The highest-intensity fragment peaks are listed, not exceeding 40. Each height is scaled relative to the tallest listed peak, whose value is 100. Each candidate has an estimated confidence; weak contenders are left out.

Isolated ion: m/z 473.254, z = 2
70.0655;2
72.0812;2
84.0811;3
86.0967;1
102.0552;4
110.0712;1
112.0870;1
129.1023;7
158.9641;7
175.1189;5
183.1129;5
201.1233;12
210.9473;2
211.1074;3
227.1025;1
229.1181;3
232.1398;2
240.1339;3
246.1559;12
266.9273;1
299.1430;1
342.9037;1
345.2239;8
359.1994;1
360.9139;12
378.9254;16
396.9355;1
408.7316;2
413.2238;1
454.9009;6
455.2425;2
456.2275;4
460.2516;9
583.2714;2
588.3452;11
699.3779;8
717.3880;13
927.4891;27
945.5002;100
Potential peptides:
1. EVEKDLGR (near certain)
PTMs: none | Share of listed intensity explained: 62% | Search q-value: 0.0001 | From protein: Uncharacterized protein (NVIE_004270, A0A060HN22) | Species: Nitrososphaera viennensis | Residues whose order the peaks leave open: none
Ions assigned: imm. V at 72.0812, imm. K-NH3 at 84.0811, imm. L/I at 86.0967, a1 at 102.0552, imm. R-NH3 at 112.0870, y1 at 175.1189, a2 at 201.1233, b2-H2O at 211.1074, b2 at 229.1181, y2 at 232.1398, y3 at 345.2239, y6²⁺ at 359.1994, y7²⁺ at 408.7316, y4 at 460.2516, b5-H2O at 583.2714, y5 at 588.3452, y6-H2O at 699.3779, y6 at 717.3880, prec at 945.5002

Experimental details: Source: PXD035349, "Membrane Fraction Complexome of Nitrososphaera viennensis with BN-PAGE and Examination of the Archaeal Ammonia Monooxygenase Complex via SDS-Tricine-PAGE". Source species: Nitrososphaera viennensis EN76. The sample: strain: EN76; material: membrane fraction; medium: freshwater medium with ammonium chloride and pyruvate; setting: continuous bioreactor culture; extract: n-dodecyl-beta-D-maltoside solubilised membrane proteins, gel bands. Digestion of the proteins employed trypsin. The mass spectrometer was Q Exactive HF. Fragments with a clear isotope pattern were recalculated as singly charged ions.